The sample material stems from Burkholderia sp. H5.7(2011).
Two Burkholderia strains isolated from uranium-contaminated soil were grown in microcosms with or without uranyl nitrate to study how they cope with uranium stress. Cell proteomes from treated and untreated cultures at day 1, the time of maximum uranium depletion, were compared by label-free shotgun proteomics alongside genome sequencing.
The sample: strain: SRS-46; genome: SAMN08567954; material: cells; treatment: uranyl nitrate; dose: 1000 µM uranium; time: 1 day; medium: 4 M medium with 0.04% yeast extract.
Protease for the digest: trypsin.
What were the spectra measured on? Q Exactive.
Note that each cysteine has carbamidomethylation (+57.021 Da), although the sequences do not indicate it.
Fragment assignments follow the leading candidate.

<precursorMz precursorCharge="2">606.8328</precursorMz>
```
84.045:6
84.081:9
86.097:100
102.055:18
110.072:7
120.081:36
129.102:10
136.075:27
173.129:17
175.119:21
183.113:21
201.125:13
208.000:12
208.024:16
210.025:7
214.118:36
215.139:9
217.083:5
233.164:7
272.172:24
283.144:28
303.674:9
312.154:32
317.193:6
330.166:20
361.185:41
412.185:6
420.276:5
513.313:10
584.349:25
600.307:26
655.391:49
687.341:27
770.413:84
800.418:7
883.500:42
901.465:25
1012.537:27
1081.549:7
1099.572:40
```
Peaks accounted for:
ion	m/z
imm L/I	86.097
y7	770.413
y6	655.391
y8	883.500
y10	1099.572
b3-H2O	312.154
y9	1012.537
y5	584.349
y2	272.172
b2-H2O	183.113
y1	175.119
b3	330.166
imm E	102.055
a2	173.129
b2	201.125
y4	513.313
imm E-H2O	84.045
int SE	217.083
Peptide call: ISELDAAQLPR (50%) or LSELDAAQLPR (50%)
Neutral mass: 1211.651 Da